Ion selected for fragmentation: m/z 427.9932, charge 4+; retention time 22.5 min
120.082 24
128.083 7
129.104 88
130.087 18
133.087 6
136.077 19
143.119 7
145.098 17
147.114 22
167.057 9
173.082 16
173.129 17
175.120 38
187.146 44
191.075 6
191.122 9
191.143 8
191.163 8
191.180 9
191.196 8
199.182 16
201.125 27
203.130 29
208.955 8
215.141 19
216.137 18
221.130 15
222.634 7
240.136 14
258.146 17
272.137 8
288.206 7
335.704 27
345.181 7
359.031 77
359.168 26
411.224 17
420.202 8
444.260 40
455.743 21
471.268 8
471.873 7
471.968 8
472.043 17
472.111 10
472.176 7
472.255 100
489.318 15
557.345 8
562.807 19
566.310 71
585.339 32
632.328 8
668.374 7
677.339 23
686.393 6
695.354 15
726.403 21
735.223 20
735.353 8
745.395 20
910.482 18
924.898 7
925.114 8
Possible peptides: {"DRSILTLSKEPGHQK": "99%"}
PTMs: none
Intensity explained: 44%
Bond coverage: 9 of 14
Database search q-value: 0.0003
Source protein: Structure-specific endonuclease subunit SLX4 (SLX4, Q8IY92)
Residues: 1085-1099
Organism: Homo sapiens
Neutral mass: 1707.944 Da
Order not shown by the fragments: D1-R2, S8-K9, P11-Q14
Labelled peaks:
120.082 24 unassigned
128.083 7 unassigned
129.104 88 y(1)-H2O
130.087 18 y(1)-NH3
133.087 6 unassigned
136.077 19 unassigned
143.119 7 unassigned
145.098 17 unassigned
147.114 22 y(1)
167.057 9 unassigned
173.082 16 unassigned
173.129 17 unassigned
175.120 38 unassigned
187.146 44 unassigned
191.075 6 unassigned
191.122 9 unassigned
191.143 8 unassigned
191.163 8 unassigned
191.180 9 unassigned
191.196 8 unassigned
199.182 16 unassigned
201.125 27 unassigned
203.130 29 unassigned
208.955 8 unassigned
215.141 19 unassigned
216.137 18 unassigned
221.130 15 unassigned
222.634 7 unassigned
240.136 14 unassigned
258.146 17 y(2)-NH3
272.137 8 b(2)
288.206 7 unassigned
335.704 27 unassigned
345.181 7 int. SKE
359.031 77 unassigned
359.168 26 b(3)
411.224 17 unassigned
420.202 8 int. PGHQ
444.260 40 a(4)
455.743 21 y(8)++
471.268 8 unassigned
471.873 7 unassigned
471.968 8 unassigned
472.043 17 unassigned
472.111 10 unassigned
472.176 7 unassigned
472.255 100 b(4)
489.318 15 unassigned
557.345 8 a(5)
562.807 19 y(10)++
566.310 71 y(5)
585.339 32 b(5)
632.328 8 unassigned
668.374 7 b(6)-H2O
677.339 23 y(6)-H2O
686.393 6 b(6)
695.354 15 y(6)
726.403 21 unassigned
735.223 20 unassigned
735.353 8 unassigned
745.395 20 unassigned
910.482 18 y(8)
924.898 7 unassigned
925.114 8 unassigned

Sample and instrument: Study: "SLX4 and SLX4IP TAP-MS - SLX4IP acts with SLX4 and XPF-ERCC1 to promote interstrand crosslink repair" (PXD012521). The sample analysed here came from Homo sapiens. Conditions of this sample: strain: HEK293T; material: cells; treatment: mitomycin C; dose: 100 ng/ml; time: 24 h; extract: tandem affinity purification (streptavidin and S-protein beads). Digestion was done with trypsin. Peptides were fragmented with HCD and the spectra were recorded on Q Exactive.